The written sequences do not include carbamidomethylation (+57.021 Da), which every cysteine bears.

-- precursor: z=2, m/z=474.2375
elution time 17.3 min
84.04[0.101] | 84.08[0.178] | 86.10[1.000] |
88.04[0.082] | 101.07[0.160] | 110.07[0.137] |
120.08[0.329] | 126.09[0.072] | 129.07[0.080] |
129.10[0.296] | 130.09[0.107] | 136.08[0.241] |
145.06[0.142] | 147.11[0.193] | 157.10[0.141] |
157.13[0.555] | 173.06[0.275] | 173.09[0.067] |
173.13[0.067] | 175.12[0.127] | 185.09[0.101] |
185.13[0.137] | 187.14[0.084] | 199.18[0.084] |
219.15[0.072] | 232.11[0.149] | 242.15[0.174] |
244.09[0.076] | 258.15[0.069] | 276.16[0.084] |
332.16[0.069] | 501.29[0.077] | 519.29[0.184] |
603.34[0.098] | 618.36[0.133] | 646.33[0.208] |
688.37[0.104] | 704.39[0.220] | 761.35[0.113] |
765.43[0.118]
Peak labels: {"y1": 147.11, "y2": 276.16, "y5": 603.34, "y6": 704.39, "b2": 173.06, "b3": 244.09, "y1-H2O": 129.10, "y1-NH3": 130.09, "y2-H2O": 258.15, "a1": 88.04, "a2": 145.06, "Imm-E-H2O": 84.04, "Imm-K-NH3": 84.08, "Imm-L/I": 86.10}
First choice: DGATDVLEK
Estimated confidence: 99%
Modifications: none
Theoretical neutral mass: 946.4607 Da
Matched intensity: 44%
Backbone bonds with an ion: 5 of 8
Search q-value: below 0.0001
Order taken from the database: D1-G2, D5-L7

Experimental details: Sample conditions: organism: mouse cecal microbiota; treatment: 100% U-13C glucose labelling; medium: deoxygenated M9 medium with 0.3 g/L sodium thioglycolate; setting: anaerobic incubation. The protein sample was treated with trypsin for digestion. Acquisition details: instrument Orbitrap Fusion Lumos, fragmentation HCD.